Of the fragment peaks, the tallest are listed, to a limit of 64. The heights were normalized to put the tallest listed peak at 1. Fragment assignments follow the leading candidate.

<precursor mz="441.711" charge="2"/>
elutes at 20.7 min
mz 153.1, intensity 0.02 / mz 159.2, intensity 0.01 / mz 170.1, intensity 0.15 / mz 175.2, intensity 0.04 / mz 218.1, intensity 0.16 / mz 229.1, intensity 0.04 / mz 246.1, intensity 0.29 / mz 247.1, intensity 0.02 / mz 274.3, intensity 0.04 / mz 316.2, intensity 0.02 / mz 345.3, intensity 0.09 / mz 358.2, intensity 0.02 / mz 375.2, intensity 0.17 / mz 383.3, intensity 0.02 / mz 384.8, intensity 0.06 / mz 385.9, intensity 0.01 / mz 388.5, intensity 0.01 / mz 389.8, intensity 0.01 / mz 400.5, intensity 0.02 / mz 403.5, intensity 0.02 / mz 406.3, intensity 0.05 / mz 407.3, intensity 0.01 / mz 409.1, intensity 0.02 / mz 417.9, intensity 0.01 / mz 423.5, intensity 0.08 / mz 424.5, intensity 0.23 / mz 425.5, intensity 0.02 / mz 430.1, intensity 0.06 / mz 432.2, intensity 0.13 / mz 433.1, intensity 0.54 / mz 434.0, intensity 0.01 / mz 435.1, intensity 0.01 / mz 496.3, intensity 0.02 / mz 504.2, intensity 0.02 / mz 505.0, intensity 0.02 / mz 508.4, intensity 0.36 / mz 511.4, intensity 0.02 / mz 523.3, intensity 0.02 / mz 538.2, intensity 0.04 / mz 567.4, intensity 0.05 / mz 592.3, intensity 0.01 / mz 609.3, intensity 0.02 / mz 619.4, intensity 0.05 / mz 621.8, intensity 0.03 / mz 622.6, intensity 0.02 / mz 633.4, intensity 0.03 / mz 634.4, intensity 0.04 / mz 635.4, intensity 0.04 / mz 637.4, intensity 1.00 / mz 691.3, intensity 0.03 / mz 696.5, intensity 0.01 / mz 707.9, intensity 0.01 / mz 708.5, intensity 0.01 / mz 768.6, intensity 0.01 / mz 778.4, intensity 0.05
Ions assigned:
y1: 175.2
y2: 274.3
y3: 345.3
y4: 508.4
y5: 637.4
y6^2: 384.8
b2: 246.1
b3: 375.2
b4: 538.2
y5-H2O: 619.4
b2-NH3: 229.1
b3-NH3: 358.2
b6-NH3: 691.3
a2: 218.1
parent-H2O^2: 433.1
Candidates: {"NMEYAVR": "almost certain, 99%"}
Calculated monoisotopic mass: 881.4065 Da | Neutral mass: 881.407 Da

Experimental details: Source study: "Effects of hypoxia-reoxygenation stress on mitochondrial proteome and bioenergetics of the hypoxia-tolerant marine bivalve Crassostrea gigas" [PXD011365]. Material from Magallana gigas was analysed. The sample: material: gill mitochondria. Digestion: trypsin. Fragmentation mode: CID. Low-resolution MS/MS; allow 0.5 m/z on fragment masses.